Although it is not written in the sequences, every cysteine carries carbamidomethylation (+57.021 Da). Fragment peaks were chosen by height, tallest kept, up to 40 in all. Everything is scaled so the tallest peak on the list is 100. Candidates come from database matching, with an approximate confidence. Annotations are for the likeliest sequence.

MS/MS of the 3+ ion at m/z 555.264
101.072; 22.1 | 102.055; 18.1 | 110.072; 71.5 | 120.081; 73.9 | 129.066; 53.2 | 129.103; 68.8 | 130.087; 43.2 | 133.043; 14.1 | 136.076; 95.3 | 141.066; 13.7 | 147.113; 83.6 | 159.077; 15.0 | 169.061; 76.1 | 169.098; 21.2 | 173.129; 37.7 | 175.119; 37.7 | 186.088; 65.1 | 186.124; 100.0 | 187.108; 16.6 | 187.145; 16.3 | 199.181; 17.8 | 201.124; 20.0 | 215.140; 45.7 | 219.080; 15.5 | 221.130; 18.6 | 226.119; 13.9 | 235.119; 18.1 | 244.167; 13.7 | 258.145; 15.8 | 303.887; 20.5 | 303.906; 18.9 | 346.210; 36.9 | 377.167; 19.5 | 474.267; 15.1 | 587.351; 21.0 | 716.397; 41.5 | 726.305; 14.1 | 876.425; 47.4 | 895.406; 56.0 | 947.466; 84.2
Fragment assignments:
y8: 947.466
y1: 147.113
b2-NH3: 169.061
y1-H2O: 129.103
b2: 186.088
y7: 876.425
y1-NH3: 130.087
y6: 716.397
y3: 346.210
immonium Q: 101.072
y5: 587.351
immonium E: 102.055
y2-NH3: 258.145
y4: 474.267
immonium C(cam): 133.043
Rank 1: GQELAAM(ox)ACELQAQK
Probability correct: 0.99
Lower-ranked matches: none close
Molecular formula: C67H114N20O25S2
Monoisotopic mass: 1662.7705 Da
Species: Homo sapiens
Measured neutral mass: 1662.770 Da

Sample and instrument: The specimen is from Homo sapiens. Recorded for this sample: material: stimulated saliva; extract: LysC and trypsin digest; method: nano-LC C18 reversed phase, Q Exactive HF, top12 DDA HCD. Digestion: trypsin. Note that fragmentation was by HCD.